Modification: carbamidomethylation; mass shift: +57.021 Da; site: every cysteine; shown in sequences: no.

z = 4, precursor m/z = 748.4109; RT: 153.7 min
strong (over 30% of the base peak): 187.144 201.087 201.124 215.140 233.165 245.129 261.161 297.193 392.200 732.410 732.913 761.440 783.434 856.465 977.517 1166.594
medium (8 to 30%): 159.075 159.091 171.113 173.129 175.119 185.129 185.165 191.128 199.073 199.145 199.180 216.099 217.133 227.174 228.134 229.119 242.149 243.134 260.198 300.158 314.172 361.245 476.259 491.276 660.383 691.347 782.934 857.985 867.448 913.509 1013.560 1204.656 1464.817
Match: FLSQPFFVAEIFTGSPGK[Methyl]YVSLAETIK (0.35); or something else (0.65)
Precursor neutral mass: 2989.614 Da
Labelled peaks:
233.165 → a2
260.198 → y2
261.161 → b2
297.193 → int. PGK[Methyl]
300.158 → int. VAE
314.172 → int. AEI
361.245 → y3
392.200 → int. PFF
660.383 → y12²⁺
691.347 → int. PFFVAE
732.410 → y14²⁺
761.440 → y7
782.934 → y15²⁺
856.465 → y16²⁺
867.448 → b7
1166.594 → b10

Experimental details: The peptides come from proteins digested with trypsin. Source instrument: Q Exactive.